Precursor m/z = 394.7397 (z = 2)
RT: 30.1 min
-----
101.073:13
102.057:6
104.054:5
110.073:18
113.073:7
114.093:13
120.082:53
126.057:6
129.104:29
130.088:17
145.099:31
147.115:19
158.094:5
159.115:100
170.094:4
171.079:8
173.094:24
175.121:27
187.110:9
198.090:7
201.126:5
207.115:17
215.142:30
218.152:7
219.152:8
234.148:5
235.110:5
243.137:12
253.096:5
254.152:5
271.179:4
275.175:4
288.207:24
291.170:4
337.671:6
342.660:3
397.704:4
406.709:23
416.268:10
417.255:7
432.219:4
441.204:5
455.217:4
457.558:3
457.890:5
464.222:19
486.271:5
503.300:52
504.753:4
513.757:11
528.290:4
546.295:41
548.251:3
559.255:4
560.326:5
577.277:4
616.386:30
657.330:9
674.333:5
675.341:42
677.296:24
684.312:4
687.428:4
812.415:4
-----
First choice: TAISAVAR
Match probability: 99%
Modified residues: none | Monoisotopic mass: 787.4552 Da | Matched intensity: 21% | Bonds covered: 5 of 7 | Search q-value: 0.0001 | Order not shown by the fragments: A5-A7
Fragment matches:
  175.121 y1+ +R
  416.268 y4+ +AVA
  503.300 y5+ +S
  616.386 y6+ +I
  687.428 y7+ +A
  173.094 b2+ +TA
  158.094 y1-NH3+
  486.271 y5-NH3+
  145.099 a2+

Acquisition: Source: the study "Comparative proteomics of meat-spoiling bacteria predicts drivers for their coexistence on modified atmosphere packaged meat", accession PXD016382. Proteolysis was carried out with trypsin. The fragmentation method was HCD, and the measurements were made on Q Exactive HF-X.